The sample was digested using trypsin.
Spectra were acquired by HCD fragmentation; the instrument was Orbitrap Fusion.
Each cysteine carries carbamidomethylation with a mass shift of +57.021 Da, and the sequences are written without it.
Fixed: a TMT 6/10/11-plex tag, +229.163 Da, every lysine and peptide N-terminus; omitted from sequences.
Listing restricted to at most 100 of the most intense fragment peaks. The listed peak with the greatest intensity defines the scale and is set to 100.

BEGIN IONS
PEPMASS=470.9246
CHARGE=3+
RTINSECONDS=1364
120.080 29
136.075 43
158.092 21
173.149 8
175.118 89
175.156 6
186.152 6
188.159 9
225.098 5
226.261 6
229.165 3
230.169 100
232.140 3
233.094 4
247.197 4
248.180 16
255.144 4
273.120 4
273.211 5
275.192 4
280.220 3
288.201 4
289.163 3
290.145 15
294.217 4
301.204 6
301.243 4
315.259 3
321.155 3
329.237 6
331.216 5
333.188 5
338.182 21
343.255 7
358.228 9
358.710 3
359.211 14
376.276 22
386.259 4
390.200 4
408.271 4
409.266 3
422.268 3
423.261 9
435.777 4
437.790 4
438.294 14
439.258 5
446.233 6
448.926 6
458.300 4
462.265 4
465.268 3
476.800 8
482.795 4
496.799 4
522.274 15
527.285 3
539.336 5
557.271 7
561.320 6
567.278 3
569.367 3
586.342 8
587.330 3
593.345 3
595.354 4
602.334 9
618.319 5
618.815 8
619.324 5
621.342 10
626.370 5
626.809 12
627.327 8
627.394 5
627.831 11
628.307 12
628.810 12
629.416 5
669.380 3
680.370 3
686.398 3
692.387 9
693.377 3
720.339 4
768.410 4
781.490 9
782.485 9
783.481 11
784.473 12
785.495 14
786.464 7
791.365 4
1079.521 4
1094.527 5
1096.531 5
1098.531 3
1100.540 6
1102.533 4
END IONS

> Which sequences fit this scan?
EEKFEDR
Match probability: 98%

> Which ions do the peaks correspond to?
175.118 is y(1), 290.145 is y(2), 462.265 is y(5)++, 359.211 is b(1), 423.261 is b(3)++, 496.799 is b(4)++, 561.320 is b(5)++, 158.092 is y(1)-NH3, 273.120 is y(2)-NH3, 331.216 is a(1), 120.080 is immonium F, 230.169 is cleaved tag

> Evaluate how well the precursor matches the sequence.
The deviation from the calculated m/z of 470.9258 is -2.6 ppm.

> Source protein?
Heat shock protein 75 kDa, mitochondrial (TRAP1, Q12931), residues 561 to 567.

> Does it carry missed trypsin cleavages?
Yes, 1: after K3.

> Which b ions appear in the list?
b1, b3, b4 and b5.